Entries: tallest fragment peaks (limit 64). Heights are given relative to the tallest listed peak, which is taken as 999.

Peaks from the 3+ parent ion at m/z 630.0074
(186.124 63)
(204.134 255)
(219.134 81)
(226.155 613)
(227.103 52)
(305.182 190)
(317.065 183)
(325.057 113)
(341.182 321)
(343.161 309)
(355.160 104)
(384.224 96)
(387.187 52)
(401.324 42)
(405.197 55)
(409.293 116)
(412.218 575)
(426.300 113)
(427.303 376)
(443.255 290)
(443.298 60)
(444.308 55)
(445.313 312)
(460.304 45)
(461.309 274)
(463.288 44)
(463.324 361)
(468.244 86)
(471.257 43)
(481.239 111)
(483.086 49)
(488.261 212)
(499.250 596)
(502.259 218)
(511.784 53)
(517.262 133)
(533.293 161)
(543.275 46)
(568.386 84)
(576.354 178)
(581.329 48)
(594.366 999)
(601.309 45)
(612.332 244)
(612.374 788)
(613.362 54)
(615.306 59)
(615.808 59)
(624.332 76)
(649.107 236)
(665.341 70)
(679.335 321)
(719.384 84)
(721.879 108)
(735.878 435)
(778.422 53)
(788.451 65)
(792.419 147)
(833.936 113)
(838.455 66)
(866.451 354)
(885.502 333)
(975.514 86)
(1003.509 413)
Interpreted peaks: 204.134 [y2] | 305.182 [y3] | 788.451 [y7] | 885.502 [y8] | 443.255 [y8^2] | 511.784 [y9^2] | 719.384 [b6] | 866.451 [b7] | 1003.509 [b8] | 502.259 [b8^2] | 615.306 [b10^2] | 679.335 [b11^2] | 735.878 [b12^2] | 792.419 [b13^2] | 186.124 [y2-H2O] | 833.936 [b14-H2O^2] | 838.455 [a7] | 975.514 [a8] | 624.332 [precursor-NH3^3] | 355.160 [int(PEQ)] | 468.244 [int(PEQL)] | 581.329 [int(PEQLI)] | 615.808 [b10^2 iso1]
Sequence: GTYRQLFHPEQLITGK
Certainty: strong
Competing matches: GTYRQIFHPEQLITGK (very weak)
Modifications: none
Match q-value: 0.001

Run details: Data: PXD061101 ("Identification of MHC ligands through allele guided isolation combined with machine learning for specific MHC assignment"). Sampled organism(s): Homo sapiens. Conditions of this sample: strain: LP-1; material: cell line MHC class I immunopeptides; extract: 35% acetonitrile C18 elution. Keep in mind that nobody digested this sample with a protease before measuring it. Peptides were fragmented with HCD and the spectra were recorded on Q Exactive.